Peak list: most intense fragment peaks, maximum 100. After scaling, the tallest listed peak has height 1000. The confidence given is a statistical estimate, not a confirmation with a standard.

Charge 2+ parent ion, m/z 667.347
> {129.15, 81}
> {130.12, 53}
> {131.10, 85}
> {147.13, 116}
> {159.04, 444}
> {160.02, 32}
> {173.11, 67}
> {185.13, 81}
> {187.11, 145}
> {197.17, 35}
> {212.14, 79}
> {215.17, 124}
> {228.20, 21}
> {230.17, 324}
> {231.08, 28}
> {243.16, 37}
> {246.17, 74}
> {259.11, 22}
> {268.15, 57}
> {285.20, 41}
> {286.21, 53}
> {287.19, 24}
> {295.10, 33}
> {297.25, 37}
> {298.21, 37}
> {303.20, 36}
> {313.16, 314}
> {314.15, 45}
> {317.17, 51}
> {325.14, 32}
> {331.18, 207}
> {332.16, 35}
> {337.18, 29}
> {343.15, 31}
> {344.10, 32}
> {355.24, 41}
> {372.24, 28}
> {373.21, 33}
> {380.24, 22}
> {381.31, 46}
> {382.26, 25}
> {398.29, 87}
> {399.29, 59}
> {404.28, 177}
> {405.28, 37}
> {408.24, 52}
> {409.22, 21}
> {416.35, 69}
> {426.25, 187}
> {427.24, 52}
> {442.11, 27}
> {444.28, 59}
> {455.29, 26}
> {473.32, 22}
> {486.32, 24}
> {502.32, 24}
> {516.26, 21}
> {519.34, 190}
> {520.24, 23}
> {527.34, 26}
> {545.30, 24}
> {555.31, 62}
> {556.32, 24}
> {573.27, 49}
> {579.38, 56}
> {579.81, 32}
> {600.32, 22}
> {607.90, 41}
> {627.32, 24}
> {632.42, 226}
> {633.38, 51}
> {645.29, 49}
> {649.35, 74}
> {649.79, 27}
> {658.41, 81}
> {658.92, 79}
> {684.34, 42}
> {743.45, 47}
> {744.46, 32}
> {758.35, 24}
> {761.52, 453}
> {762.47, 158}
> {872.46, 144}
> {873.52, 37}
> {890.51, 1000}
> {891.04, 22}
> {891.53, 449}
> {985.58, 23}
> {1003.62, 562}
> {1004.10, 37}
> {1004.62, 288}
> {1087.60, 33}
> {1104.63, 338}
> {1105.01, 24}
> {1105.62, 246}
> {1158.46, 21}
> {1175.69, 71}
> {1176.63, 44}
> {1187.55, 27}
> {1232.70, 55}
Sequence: TGATLEEIDSAVK
Confidence: secure, 99%
Explained intensity: 65% | Bonds covered: 12 of 12 | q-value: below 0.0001 | Species: Nitrosopumilus maritimus | Precursor neutral mass: 1332.679 Da
Ions assigned:
147.13 y1
246.17 y2
317.17 y3
404.28 y4
519.34 y5
632.42 y6
761.52 y7
890.51 y8
1003.62 y9
1104.63 y10
1175.69 y11
1232.70 y12
159.04 b2
230.17 b3
331.18 b4
444.28 b5
573.27 b6
1187.55 b12
129.15 y1-H2O
228.20 y2-H2O
743.45 y7-H2O
872.46 y8-H2O
985.58 y9-H2O
1087.60 y10-NH3
212.14 b3-H2O
313.16 b4-H2O
426.25 b5-H2O
555.31 b6-H2O
684.34 b7-H2O
131.10 a2
303.20 a4
416.35 a5
658.41 parent-H2O++
405.28 y4 13C
427.24 b5-H2O 13C
520.24 y5 13C
556.32 b6-H2O 13C
633.38 y6 13C
762.47 y7 13C
1176.63 y11 13C

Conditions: Species of origin: Nitrosopumilus maritimus SCM1. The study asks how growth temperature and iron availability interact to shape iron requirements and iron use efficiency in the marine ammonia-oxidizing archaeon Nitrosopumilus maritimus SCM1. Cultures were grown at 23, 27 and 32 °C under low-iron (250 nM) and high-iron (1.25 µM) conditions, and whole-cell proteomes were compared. The sample: strain: SCM1; material: whole cells; medium: trace metal clean medium with 1 mM ammonia. Enzymatic digestion was performed using trypsin. Spectrometer: Orbitrap Fusion. Expect fragment mass errors of up to 0.5 m/z.